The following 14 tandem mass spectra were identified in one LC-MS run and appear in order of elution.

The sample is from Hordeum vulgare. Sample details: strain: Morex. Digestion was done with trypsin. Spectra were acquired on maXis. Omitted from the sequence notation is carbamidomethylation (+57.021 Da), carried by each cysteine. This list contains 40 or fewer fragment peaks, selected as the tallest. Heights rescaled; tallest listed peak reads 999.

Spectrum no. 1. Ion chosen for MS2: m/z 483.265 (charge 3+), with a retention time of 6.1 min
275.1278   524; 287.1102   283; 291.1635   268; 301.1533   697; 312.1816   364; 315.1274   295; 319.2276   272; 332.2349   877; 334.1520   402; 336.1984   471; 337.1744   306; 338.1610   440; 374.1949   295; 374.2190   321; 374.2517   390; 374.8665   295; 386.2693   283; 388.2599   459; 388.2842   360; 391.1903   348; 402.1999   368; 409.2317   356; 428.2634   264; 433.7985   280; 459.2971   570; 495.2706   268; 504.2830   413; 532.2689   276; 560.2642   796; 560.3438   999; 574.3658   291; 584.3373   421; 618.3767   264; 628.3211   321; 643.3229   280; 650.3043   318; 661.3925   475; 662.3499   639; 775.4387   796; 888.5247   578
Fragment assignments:
301.1533  DGK internal
332.2349  y3
337.1744  b6++
504.2830  y5
532.2689  a5
560.2642  b5
662.3499  y7
775.4387  y8
888.5247  y9
Candidates:
* HTSPHLLASGDGKK (high, 90%)

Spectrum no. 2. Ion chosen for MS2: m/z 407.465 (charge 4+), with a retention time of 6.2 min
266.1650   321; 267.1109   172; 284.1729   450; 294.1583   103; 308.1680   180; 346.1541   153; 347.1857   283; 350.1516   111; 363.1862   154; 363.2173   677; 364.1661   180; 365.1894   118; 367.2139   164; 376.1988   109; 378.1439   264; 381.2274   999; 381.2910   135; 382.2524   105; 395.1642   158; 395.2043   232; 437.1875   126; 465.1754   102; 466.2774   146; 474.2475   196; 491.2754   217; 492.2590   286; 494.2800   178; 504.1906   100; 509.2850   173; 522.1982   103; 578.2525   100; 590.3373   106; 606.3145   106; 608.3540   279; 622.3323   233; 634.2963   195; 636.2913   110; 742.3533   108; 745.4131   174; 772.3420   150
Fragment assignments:
284.1729  y2
363.2173  y3-H2O
381.2274  y3
395.2043  HSGL internal
491.2754  y4-H2O
492.2590  y4-NH3
509.2850  y4
608.3540  y5
745.4131  y6
Candidates:
* MVQEHSGLHVQPHK (high, 90%)

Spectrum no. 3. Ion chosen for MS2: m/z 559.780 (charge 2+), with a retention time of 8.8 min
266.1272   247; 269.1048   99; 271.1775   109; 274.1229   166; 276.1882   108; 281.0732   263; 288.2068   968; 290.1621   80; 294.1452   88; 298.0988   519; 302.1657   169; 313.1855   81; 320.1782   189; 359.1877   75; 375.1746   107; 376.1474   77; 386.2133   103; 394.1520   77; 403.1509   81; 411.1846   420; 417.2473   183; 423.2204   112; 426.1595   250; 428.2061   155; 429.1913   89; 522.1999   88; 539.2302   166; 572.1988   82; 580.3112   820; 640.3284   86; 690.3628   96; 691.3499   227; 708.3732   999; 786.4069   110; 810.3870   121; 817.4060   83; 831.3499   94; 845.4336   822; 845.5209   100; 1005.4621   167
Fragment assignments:
266.1272  HQ internal
271.1775  y2-NH3
274.1229  b2
288.2068  y2
298.0988  CH internal
411.1846  b3
417.2473  y3
423.2204  y6++
426.1595  CHQ internal
429.1913  HQY internal
580.3112  y4
690.3628  y5-H2O
691.3499  y5-NH3
708.3732  y5
831.3499  b6
845.4336  y6
1005.4621  y7
Candidates:
* ICHQYELR (very high, 99%)

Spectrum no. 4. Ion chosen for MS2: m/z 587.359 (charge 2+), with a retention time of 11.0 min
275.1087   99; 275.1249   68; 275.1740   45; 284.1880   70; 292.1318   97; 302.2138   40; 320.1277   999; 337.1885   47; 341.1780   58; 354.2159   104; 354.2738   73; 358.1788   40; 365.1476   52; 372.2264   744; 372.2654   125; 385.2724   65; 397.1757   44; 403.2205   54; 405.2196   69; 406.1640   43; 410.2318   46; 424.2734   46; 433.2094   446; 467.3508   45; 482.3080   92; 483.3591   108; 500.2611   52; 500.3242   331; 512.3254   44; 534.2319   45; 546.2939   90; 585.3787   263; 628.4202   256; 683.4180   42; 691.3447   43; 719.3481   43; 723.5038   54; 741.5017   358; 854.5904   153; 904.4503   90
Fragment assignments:
275.1740  y2
292.1318  a3
320.1277  b3
354.2159  y3-H2O
372.2264  y3
405.2196  a4
433.2094  b4
500.3242  y4
546.2939  b5
628.4202  y5
741.5017  y6
854.5904  y7
Candidates:
* DGFIIKKPQK (very high, 99%)

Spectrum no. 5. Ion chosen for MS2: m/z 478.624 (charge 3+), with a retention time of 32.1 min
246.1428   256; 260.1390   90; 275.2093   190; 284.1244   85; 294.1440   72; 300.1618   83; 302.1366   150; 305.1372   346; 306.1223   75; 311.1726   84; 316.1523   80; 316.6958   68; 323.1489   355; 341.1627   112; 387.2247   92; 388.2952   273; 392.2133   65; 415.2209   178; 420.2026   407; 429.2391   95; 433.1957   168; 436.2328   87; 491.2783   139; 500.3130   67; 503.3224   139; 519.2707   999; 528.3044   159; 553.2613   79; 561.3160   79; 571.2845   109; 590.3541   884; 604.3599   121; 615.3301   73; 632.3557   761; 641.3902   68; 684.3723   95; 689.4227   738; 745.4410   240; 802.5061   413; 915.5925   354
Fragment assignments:
260.1390  b5++
275.2093  y2
284.1244  VSD-H2O internal
302.1366  VSD internal
305.1372  b3-H2O
306.1223  b3-NH3
311.1726  NPV internal
316.1523  SDI internal
323.1489  b3
388.2952  y3
415.2209  LVSD internal
420.2026  b4
491.2783  a5
503.3224  y4
519.2707  b5
590.3541  y5
604.3599  a6
615.3301  b6-NH3
632.3557  b6
689.4227  y6
745.4410  b7
802.5061  y7
915.5925  y8
Candidates:
* HANPVLLVSDIKK (very high, 99%)

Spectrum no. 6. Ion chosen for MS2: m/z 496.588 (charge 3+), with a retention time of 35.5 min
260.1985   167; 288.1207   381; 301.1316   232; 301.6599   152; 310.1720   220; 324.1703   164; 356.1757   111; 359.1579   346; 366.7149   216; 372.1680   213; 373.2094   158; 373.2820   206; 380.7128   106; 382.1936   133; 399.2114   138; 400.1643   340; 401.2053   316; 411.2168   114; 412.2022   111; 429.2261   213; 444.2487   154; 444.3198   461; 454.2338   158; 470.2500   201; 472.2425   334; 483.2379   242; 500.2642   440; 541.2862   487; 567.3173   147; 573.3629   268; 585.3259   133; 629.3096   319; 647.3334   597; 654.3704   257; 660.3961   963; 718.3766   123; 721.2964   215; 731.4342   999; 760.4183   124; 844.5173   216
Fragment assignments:
399.2114  y3
470.2500  y4
541.2862  y5
654.3704  y6
721.2964  b6
Candidates:
* SHYFDALLAAHSR (high, 90%)

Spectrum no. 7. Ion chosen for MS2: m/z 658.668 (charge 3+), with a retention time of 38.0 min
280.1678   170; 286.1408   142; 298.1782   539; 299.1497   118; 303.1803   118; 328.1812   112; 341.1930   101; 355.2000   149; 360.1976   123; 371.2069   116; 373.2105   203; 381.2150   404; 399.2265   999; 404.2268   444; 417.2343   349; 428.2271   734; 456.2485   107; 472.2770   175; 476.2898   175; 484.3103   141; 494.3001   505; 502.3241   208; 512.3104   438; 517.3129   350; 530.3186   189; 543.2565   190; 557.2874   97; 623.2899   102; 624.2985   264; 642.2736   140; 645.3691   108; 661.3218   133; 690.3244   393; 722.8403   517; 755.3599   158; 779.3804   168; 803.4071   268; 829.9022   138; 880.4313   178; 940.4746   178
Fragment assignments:
298.1782  b3-H2O
341.1930  y3
373.2105  TTIG internal
399.2265  b4-H2O
417.2343  b4
428.2271  y4
502.3241  a5
512.3104  b5-H2O
530.3186  b5
543.2565  y5
690.3244  y6
722.8403  y13++
779.3804  y14++
803.4071  y7
829.9022  y15++
880.4313  y16++
940.4746  y8
Candidates:
* LTTTIGTTNMHLFDSHGK (very high, 99%)

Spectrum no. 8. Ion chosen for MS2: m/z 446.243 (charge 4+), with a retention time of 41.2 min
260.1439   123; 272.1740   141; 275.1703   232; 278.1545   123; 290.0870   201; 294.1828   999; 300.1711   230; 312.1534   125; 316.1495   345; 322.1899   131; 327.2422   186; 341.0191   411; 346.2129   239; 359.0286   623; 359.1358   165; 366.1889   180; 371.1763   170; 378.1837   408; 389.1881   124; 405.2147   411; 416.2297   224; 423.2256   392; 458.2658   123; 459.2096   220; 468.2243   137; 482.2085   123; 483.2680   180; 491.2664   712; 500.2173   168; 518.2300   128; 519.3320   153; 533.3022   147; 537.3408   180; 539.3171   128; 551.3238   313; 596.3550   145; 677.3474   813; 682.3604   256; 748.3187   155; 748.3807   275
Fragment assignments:
294.1828  y2
316.1495  b3
327.2422  VVK internal
371.1763  EMK-H2O internal
389.1881  EMK internal
405.2147  y3-H2O
423.2256  y3
458.2658  KVTE internal
459.2096  VTEE internal
518.2300  EEMK internal
533.3022  y4-H2O
551.3238  y4
682.3604  y5
Candidates:
* SVEVVKVTEEMKEFK (high, 90%)

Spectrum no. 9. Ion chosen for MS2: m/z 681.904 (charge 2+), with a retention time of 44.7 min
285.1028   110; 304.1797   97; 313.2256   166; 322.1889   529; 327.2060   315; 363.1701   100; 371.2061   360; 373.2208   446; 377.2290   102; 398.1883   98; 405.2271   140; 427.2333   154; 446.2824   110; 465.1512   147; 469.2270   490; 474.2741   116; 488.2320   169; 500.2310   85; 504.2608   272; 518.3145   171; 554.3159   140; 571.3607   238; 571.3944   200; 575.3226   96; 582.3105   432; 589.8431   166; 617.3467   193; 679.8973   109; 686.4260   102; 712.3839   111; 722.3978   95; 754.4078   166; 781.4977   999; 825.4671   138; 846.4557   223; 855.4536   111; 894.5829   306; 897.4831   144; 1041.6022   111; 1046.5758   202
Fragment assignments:
304.1797  b3-H2O
322.1889  b3
398.1883  HM[+15.9949]L internal
405.2271  b4-CH4SO
469.2270  b4
518.3145  b5-CH4SO
554.3159  a5
571.3607  y5
582.3105  b5
589.8431  y10++
781.4977  y7
894.5829  y8
Candidates:
* IAHM[+15.9949]LPLPSVLR (high, 90%)

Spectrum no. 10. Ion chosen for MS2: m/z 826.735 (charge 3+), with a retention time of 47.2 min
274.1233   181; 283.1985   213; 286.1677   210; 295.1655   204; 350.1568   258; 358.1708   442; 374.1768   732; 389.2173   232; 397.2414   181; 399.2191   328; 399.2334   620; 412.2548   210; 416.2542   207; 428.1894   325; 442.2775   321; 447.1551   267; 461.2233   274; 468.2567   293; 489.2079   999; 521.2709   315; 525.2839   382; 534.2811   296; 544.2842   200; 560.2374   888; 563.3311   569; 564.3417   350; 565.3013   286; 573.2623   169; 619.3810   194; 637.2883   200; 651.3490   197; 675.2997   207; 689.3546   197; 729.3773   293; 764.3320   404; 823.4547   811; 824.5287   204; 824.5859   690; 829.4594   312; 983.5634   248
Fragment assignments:
374.1768  b3
389.2173  QFL internal
468.2567  y7++
489.2079  b4
560.2374  b5
563.3311  y4
764.3320  b7
Candidates:
* MLEDAGFHDVIAEDRTDQFLR (high, 90%)

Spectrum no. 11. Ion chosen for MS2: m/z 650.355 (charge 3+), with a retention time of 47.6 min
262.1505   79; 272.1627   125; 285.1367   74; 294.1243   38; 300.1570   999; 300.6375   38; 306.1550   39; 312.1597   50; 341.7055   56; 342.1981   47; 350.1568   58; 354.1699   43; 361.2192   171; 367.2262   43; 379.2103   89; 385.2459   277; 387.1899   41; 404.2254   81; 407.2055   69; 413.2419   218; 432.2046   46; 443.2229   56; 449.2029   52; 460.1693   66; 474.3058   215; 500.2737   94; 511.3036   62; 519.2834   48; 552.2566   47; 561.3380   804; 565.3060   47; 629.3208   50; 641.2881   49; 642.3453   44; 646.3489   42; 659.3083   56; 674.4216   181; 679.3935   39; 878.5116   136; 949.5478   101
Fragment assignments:
262.1505  y2
272.1627  a3
300.1570  b3
361.2192  y3
385.2459  a4
387.1899  GEIS internal
413.2419  b4
460.1693  SENE internal
474.3058  y4
500.2737  b5
561.3380  y5
629.3208  b6
674.4216  y6
878.5116  y8
949.5478  y9
Candidates:
* LGEISENEKAGFISLVSR (very high, 99%)

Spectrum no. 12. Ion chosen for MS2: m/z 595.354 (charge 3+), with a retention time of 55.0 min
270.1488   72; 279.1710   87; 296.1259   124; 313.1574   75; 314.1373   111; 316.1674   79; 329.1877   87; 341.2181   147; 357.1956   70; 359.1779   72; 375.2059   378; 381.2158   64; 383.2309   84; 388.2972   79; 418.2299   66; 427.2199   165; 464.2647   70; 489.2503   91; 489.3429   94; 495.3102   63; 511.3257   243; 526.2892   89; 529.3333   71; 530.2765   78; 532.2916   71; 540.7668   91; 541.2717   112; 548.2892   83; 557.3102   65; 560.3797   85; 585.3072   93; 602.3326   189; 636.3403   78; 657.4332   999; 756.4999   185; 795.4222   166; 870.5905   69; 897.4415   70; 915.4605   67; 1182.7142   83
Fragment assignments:
270.1488  PAT internal
296.1259  PSE-H2O internal
314.1373  PSE internal
341.2181  LNL internal
357.1956  b3-H2O
375.2059  b3
383.2309  PATL internal
388.2972  y3
427.2199  LPSE internal
489.2503  b4
489.3429  y4
511.3257  PATLK internal
526.2892  PSEIV internal
560.3797  y5
585.3072  b5-NH3
602.3326  b5
657.4332  y6
756.4999  y7
897.4415  b8-H2O
915.4605  b8
1182.7142  y11
Candidates:
* NFLNLPSEIVPATLKK (very high, 99%)

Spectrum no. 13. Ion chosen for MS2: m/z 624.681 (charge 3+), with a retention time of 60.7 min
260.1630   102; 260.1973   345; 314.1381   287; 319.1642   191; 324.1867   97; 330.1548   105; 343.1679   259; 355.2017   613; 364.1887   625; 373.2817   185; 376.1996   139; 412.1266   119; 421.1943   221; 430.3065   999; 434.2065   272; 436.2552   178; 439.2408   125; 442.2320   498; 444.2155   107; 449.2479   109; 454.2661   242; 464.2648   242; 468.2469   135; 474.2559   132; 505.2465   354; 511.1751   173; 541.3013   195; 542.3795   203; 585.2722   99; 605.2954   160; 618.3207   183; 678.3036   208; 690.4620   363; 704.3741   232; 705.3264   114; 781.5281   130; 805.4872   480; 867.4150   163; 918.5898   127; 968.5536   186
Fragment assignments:
260.1973  y2
314.1381  SPE internal
355.2017  PEK internal
364.1887  b3
373.2817  y3
430.3065  y4
442.2320  SPEK internal
454.2661  PEKV internal
690.4620  y6
805.4872  y7
968.5536  y8
Candidates:
* SLYSPEKVYDFIGLLK (high, 90%)

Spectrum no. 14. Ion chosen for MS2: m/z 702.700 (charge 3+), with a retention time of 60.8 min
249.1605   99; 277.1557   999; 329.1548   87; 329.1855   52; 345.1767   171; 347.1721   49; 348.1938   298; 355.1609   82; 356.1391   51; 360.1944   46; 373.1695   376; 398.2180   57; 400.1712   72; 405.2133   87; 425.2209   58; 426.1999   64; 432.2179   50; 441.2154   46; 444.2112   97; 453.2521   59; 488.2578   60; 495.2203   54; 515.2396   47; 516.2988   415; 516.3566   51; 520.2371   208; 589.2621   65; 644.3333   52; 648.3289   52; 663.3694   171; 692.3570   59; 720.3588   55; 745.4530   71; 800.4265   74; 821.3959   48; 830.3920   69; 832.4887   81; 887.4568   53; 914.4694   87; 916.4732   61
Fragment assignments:
249.1605  a2
277.1557  b2
348.1938  b3
405.2133  b4
516.2988  y4
520.2371  b5
589.2621  b6-H2O
663.3694  y5
720.3588  b7
800.4265  y6
887.4568  y7
Candidates:
* YLAGDSLSLADLSHFPLMR (very high, 99%)